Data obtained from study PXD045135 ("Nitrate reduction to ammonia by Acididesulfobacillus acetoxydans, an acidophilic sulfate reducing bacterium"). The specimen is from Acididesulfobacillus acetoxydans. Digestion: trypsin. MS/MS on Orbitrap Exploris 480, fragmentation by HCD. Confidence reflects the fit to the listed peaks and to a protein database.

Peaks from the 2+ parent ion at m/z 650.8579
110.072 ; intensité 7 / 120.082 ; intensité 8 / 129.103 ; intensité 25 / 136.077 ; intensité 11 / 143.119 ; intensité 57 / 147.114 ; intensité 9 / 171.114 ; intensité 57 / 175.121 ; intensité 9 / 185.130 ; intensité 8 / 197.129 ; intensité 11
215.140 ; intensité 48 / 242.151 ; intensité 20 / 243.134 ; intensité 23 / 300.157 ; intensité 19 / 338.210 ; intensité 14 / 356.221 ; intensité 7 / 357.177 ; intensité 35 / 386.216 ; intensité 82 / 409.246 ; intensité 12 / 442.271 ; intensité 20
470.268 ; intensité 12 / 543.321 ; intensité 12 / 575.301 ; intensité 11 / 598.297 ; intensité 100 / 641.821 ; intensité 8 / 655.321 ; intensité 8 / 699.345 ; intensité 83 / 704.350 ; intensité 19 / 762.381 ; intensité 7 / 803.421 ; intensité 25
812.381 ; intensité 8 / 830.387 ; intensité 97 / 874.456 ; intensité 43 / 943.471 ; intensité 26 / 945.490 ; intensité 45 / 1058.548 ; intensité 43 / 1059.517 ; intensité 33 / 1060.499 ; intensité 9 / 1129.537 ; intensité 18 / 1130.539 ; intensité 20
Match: EILAAVEEEGLK
Probability: 99%
Modified residues: none
Elemental formula: C57H97N13O21
Explained intensity: 27%
Backbone bonds with an ion: 7 of 11
Protein: 3-isopropylmalate dehydratase (DEACI_0558, A0A8S0XX40)
Location: 356-367
Protein's organism: Acididesulfobacillus acetoxydans
Residues whose order the peaks leave open: E1-I2, E8-L11
Identified fragments:
129.103: y1-H2O+
147.114: y1+
215.140: a2+
243.134: b2+
300.157: int(AVE)
338.210: b3-H2O+
356.221: b3+
409.246: b4-H2O+
575.301: y5+
704.350: y6+
803.421: y7+
874.456: y8+
945.490: y9+
Apparently also in the isolation window: GLADLMTPDGPGR, 2+, precursor 650.33. Ions: b2+ 171.114, y1+ 175.121, b3+ 242.151, b4+ 357.177, y4+ 386.216, y6+ 598.297, y7+ 699.345, y8+ 830.387, y9+ 943.471, y11+ 1129.537